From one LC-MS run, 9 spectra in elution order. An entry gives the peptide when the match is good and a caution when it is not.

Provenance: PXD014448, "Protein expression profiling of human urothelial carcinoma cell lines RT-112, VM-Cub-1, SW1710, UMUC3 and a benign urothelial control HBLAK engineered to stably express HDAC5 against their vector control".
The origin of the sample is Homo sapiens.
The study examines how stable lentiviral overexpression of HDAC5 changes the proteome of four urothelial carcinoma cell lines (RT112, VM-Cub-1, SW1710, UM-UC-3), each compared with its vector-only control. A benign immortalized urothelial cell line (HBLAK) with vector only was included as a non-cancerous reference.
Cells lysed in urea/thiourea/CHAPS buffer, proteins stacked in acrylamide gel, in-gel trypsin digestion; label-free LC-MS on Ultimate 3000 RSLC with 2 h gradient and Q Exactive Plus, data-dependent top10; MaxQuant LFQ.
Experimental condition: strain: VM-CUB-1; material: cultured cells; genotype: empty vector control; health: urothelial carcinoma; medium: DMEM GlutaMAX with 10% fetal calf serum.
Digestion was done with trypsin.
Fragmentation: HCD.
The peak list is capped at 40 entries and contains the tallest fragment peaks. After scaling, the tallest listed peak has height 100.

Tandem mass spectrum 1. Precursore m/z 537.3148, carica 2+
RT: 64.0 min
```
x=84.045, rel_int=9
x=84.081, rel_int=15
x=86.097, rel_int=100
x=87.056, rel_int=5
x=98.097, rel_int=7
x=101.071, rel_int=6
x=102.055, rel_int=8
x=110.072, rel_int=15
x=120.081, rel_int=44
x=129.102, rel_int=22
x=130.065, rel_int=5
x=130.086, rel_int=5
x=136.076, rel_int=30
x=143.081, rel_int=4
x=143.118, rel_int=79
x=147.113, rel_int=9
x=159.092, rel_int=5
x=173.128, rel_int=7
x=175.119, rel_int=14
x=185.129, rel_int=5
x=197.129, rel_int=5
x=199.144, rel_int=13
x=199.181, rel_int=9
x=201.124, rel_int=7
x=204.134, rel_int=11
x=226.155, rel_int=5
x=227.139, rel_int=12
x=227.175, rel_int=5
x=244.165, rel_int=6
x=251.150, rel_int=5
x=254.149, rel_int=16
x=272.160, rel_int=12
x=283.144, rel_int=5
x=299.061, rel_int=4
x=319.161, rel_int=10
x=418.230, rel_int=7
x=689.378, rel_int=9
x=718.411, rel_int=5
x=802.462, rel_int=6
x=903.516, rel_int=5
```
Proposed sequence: (cam)-LTLSALVDGK, 0.85; alternatively another sequence or form, 0.15
Elemental formula: C47H84N12O16
Calculated mass: 1072.6128 Da
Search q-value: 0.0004
Organism: Homo sapiens
Order not shown by the fragments: S4-L6
Ions assigned:
84.08  imm(K-NH3)
86.10  imm(L/I)
129.10  y1-H2O
130.09  y1-NH3
143.12  a1
147.11  y1
173.13  int(LS-CO)
185.13  int(AL)
201.12  int(LS)
204.13  y2
244.17  a2
254.15  b2-H2O
272.16  b2
319.16  y3
418.23  y4
689.38  y7
802.46  y8
903.52  y9

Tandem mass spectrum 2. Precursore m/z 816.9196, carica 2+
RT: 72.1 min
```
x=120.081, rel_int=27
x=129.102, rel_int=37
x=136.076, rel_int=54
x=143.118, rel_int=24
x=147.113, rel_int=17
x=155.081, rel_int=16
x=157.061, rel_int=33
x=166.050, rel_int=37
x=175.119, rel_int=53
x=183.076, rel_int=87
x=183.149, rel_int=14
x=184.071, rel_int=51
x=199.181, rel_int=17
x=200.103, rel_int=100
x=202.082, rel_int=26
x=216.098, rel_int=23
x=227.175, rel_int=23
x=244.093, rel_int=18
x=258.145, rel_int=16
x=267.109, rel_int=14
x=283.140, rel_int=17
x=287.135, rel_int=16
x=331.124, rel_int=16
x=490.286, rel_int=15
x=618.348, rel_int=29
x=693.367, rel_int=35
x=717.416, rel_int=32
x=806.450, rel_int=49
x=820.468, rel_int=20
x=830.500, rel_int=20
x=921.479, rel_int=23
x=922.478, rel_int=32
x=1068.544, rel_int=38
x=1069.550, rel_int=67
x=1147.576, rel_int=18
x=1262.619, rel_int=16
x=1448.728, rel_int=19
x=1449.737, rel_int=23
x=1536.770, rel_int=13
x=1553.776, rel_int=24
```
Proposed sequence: (cam)-GSVDSNWIVGATLEK, 0.40; alternatively another sequence or form, 0.60
Ions assigned:
129.10  y1-H2O
147.11  y1
184.07  b2-H2O
202.08  b2
258.15  y2-H2O
283.14  b3-H2O
490.29  y4
618.35  y6
717.42  y7
830.50  y8

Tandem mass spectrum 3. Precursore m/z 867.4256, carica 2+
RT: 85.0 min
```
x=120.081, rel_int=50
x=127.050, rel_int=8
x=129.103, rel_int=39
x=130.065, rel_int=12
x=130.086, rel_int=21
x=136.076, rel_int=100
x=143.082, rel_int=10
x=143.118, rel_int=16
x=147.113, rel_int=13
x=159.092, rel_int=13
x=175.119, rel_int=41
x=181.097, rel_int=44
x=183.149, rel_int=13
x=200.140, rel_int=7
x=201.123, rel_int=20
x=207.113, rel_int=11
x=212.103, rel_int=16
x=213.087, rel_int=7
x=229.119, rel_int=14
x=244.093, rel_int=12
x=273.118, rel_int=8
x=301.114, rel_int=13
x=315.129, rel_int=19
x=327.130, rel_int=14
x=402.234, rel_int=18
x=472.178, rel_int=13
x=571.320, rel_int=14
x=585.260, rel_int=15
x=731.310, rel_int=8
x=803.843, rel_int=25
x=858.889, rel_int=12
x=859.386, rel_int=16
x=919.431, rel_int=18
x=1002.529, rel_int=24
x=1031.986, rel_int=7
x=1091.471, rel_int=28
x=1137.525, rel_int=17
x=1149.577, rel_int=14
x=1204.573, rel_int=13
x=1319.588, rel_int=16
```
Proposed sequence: (cam)-NEGNIFPNPEATFVK, 0.25; alternatively another sequence or form, 0.75
Ions assigned:
120.08  imm(F)
129.10  y1-H2O
130.09  y1-NH3
147.11  y1
273.12  a2
301.11  b2
472.18  b4
585.26  b5
1002.53  y9

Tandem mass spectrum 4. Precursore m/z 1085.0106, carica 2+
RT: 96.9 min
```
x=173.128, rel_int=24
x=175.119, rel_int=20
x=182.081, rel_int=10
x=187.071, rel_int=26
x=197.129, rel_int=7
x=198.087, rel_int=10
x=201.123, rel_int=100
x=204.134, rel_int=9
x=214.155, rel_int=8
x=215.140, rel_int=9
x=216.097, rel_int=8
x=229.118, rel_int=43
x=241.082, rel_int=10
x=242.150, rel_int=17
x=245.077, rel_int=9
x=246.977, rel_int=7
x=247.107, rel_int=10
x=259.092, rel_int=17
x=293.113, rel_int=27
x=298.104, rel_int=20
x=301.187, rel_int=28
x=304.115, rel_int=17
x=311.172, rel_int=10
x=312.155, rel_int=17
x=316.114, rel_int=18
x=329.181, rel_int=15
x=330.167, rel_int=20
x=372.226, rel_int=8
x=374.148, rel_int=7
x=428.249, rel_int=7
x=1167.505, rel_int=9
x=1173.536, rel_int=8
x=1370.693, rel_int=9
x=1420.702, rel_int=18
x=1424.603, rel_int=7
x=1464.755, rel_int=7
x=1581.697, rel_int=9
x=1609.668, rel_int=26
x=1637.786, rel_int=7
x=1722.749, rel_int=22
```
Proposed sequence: DITSDSENSNFRNEIQSLV at M+1, 0.90
Elemental formula: C89H142N26O37
Calculated mass: 2167.0029 Da
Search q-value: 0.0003
Organism: Homo sapiens
Order not shown by the fragments: D1-I2, S4-E7, N8-E14, Q16-V19
Ions assigned:
201.12  a2
229.12  b2
304.12  int(TSD)
311.17  int(IQS-H2O)
312.16  b3-H2O
329.18  int(IQS)
330.17  b3
428.25  y4-H2O
1420.70  y12
1609.67  b14
1722.75  b15

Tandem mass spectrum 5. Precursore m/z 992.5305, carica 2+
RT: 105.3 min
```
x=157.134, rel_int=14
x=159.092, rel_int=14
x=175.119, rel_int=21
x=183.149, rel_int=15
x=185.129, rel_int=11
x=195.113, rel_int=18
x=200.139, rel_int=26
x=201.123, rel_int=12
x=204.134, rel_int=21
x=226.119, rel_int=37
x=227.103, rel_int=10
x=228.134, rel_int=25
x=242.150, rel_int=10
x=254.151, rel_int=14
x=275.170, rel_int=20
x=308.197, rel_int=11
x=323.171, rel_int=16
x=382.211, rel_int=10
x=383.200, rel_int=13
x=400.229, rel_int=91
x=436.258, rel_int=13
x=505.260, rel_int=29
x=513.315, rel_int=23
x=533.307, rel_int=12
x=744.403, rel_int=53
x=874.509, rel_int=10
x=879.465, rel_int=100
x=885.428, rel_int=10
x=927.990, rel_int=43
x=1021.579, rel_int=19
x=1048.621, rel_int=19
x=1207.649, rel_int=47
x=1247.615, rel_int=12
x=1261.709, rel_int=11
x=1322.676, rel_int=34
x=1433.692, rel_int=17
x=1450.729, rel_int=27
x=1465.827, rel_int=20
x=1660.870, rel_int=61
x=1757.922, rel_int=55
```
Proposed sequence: (cam)-GLYQGFNVSVQGIIIYR, 0.35; alternatively PKPPLASAEGPAVPSPSPQR at M+1, 0.25; alternatively another sequence or form, 0.40
The fragments do not clearly separate these candidates.
Ions assigned (top candidate):
175.12  y1
200.14  a2
228.13  b2
1048.62  y9
1261.71  y11
1465.83  y13

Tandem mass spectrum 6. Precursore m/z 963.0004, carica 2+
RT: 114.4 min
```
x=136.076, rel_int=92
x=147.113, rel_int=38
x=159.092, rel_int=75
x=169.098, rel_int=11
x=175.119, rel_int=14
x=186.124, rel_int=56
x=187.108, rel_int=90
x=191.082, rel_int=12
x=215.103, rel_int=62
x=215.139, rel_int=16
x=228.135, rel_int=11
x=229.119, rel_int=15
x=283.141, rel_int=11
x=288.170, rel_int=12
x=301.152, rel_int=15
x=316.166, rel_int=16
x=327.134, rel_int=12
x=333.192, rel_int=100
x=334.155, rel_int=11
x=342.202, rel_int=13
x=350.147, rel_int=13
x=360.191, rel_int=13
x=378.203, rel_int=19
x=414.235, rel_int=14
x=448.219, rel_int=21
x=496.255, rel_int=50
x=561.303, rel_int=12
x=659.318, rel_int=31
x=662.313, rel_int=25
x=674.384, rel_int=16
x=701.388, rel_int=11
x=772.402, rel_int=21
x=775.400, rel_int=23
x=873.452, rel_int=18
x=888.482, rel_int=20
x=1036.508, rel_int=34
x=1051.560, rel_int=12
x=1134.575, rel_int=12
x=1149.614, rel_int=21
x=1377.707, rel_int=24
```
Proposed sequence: DVFGKDLIYTLYYWK at M+1, 0.99
Elemental formula: C96H134N18O24
Calculated mass: 1922.9818 Da
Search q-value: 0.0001
Organism: Homo sapiens
Order not shown by the fragments: D1-V2, F3-K5
Ions assigned:
136.08  imm(Y)
147.11  y1
159.09  imm(W)
186.12  int(GK)
187.11  a2
215.10  b2
215.14  int(TL)
229.12  int(DL)
301.15  int(GKD)
316.17  y2-NH3
327.13  int(YY)
333.19  y2
342.20  int(DLI)
350.15  int(YW)
360.19  int(IYT-H2O)
378.20  int(IYT)
414.24  int(GKDL)
448.22  int(FGKD)
496.26  y3
659.32  y4
662.31  b6
772.40  y5
775.40  b7
873.45  y6
888.48  b8
1036.51  y7
1134.58  b10-H2O
1377.71  y10

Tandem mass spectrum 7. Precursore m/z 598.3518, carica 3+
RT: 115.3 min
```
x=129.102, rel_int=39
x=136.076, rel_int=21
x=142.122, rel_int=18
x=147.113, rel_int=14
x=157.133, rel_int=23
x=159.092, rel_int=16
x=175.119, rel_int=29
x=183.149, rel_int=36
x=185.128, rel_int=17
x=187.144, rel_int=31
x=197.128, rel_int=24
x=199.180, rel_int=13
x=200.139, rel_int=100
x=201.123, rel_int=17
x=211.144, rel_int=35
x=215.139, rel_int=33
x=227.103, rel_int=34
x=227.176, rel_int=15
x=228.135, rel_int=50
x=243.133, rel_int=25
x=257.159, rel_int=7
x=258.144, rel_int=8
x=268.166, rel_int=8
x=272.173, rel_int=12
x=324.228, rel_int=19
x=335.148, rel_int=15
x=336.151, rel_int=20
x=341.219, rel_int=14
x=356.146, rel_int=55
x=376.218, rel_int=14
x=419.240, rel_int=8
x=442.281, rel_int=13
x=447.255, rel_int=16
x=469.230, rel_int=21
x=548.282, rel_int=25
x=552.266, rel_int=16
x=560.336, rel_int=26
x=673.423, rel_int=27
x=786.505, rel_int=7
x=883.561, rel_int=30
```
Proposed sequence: (cam)-GLLPEELTPLILATQK, 0.75; alternatively another sequence or form, 0.25
Ions assigned:
129.10  y1-H2O
147.11  y1
200.14  a2
228.14  b2
257.16  y2-H2O
258.14  y2-NH3
324.23  int(LLP)
341.22  b3
356.15  int(PEE)
376.22  y3
442.28  y8++
447.26  y4
469.23  int(LPEE)
560.34  y5
673.42  y6
786.51  y7
883.56  y8

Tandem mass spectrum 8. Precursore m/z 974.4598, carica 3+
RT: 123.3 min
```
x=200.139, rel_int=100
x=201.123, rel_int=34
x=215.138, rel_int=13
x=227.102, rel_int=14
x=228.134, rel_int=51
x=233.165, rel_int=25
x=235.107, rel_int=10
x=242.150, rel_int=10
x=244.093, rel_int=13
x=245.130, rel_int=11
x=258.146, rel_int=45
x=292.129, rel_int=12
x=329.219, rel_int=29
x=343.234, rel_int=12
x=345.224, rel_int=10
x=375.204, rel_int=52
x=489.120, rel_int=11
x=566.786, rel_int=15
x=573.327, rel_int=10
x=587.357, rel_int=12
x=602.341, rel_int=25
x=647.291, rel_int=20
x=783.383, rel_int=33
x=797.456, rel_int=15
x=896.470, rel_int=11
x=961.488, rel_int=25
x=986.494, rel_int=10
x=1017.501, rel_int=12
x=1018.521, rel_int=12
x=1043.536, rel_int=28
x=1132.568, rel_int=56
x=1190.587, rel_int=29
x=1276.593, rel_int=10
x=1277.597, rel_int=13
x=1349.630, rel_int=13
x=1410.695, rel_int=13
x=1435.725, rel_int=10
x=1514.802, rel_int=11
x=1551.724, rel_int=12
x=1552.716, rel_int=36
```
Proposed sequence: SLGVPGDASYTC(cam)ETAGYFFLYQVMSR at M+2, 0.90
Elemental formula: C131H191N31O41S2
Calculated mass: 2918.3255 Da
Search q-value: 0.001
Organism: Homo sapiens
Order not shown by the fragments: S1-L2, V4-A15, G16-Y17, Y21-R26
Ions assigned:
201.12  b2
244.09  int(GDA)
258.15  b3
292.13  int(AGY)
783.38  y6
896.47  y7
1043.54  y8
1190.59  y9
1410.70  y11

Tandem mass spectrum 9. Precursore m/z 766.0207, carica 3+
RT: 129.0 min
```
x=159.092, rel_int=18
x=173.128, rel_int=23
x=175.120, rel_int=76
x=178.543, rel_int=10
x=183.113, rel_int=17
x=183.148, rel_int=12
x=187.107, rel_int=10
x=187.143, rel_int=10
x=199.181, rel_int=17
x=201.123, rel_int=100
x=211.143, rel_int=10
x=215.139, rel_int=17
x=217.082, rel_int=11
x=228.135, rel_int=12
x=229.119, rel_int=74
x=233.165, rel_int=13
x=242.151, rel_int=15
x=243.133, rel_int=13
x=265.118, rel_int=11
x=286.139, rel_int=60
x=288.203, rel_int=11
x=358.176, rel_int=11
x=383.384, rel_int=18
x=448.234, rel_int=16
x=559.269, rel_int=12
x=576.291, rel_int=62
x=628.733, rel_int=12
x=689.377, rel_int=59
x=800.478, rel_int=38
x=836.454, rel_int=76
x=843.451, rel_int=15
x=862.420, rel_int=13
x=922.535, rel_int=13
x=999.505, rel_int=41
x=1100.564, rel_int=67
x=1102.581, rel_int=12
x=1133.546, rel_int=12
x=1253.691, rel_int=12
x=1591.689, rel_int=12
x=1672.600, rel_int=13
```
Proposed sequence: DLGLC(cam)FDNC(cam)VTYFLQC(cam)LR at M+2, 0.95
Elemental formula: C100H152N26O30S3
Calculated mass: 2293.0330 Da
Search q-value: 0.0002
Organism: Homo sapiens
Order not shown by the fragments: D1-L2, L4-V10
Ions assigned:
175.12  y1
201.12  a2
229.12  b2
242.15  int(LQ)
265.12  int(TY)
286.14  b3
288.20  y2
448.23  y3
559.27  y4-NH3
576.29  y4
689.38  y5
836.45  y6
999.51  y7
1100.56  y8